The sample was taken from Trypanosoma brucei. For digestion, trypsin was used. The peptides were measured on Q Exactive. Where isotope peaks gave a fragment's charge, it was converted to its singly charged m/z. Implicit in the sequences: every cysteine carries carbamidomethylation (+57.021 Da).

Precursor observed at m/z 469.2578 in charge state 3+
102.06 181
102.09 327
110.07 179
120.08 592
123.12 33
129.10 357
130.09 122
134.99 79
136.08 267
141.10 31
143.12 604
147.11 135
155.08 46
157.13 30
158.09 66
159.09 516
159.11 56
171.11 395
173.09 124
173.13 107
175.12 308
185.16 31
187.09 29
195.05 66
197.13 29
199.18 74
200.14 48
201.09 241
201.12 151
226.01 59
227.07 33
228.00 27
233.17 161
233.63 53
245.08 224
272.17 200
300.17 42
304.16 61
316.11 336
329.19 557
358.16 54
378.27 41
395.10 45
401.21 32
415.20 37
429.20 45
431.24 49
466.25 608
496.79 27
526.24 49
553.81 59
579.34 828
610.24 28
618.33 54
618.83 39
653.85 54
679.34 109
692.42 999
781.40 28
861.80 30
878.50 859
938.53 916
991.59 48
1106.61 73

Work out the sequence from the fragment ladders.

The precursor's neutral mass is 1404.752 Da, given m/z 469.2578 and charge 3+.

Reading the y ions from the C-terminus, with water plus a proton (19.018) as the start:
y1 175.12: +156.10 = R
y2 272.17: +97.05 = P
y3 329.19: +57.02 = G
y4 466.25: +137.06 = H
y5 579.34: +113.09 = L/I
y6 692.42: +113.08 = L/I
y7 878.50: +186.08 = W
y8 991.59: +113.09 = L/I
y9 1106.61: +115.02 = D
Spacing between the final y ion and MH+: 299.15 = a mass that would fit L/I + W

What the steps support is [299.15]DLWLLHGPR; they leave the rest open. Leu and Ile weigh the same, so both are written L.

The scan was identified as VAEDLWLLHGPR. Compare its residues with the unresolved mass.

VAE accounts for the 299.15 gap (calc. 299.148).
Calculated mass 1404.751 Da; observed 1404.752 Da.

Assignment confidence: high
Fragment annotation: Imm-E = 102.06 | Imm-H = 110.07 | a2 = 143.12 | internal-GP = 155.08 | y1-NH3 = 158.09 | Imm-W = 159.09 | b2 = 171.11 | internal-AE-CO = 173.09 | y1 = 175.12 | internal-AE = 201.09 | internal-ED-H2O = 227.07 | y4 2+ = 233.63 | internal-ED = 245.08 | y2 = 272.17 | internal-LW = 300.17 | internal-AED = 316.11 | y3 = 329.19 | internal-EDL = 358.16 | internal-DLW = 415.20 | internal-AEDL = 429.20 | y7-NH3 2+ = 431.24 | y4 = 466.25 | y9 2+ = 553.81 | y5 = 579.34 | y10 2+ = 618.33 | y11 2+ = 653.85 | y6 = 692.42 | y7 = 878.50 | y8 = 991.59 | y9 = 1106.61